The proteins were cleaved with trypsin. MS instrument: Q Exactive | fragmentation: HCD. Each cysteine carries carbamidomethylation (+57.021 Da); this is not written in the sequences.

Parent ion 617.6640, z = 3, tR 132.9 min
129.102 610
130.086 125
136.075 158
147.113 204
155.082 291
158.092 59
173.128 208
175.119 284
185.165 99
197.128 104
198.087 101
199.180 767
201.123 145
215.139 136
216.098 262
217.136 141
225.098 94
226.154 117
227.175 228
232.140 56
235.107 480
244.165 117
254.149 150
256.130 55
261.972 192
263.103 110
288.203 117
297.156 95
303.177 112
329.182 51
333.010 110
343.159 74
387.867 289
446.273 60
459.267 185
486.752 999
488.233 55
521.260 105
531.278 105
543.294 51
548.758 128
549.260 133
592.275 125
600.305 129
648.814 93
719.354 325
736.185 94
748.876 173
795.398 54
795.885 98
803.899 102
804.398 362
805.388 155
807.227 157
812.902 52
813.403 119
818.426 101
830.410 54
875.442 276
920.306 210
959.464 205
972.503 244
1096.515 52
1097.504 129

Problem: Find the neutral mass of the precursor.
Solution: The expression (m/z − 1.00728) × 3 evaluates to 1849.970 Da.

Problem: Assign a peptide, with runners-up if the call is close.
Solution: IIQSLLSHEQNEGVGAR
P(correct): 99%

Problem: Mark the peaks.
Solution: 175.119 y1, 303.177 y3, 459.267 y5, 830.410 y8, 1096.515 y10, 548.758 y10^2, 592.275 y11^2, 648.814 y12^2, 748.876 y14^2, 812.902 y15^2, 227.175 b2, 158.092 y1-17, 803.899 y15-18^2, 804.398 y15-17^2, 199.180 a2, 329.182 internal-IQS, 343.159 internal-EGVG, 549.260 y10^2 M+1

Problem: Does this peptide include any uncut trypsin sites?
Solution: None present.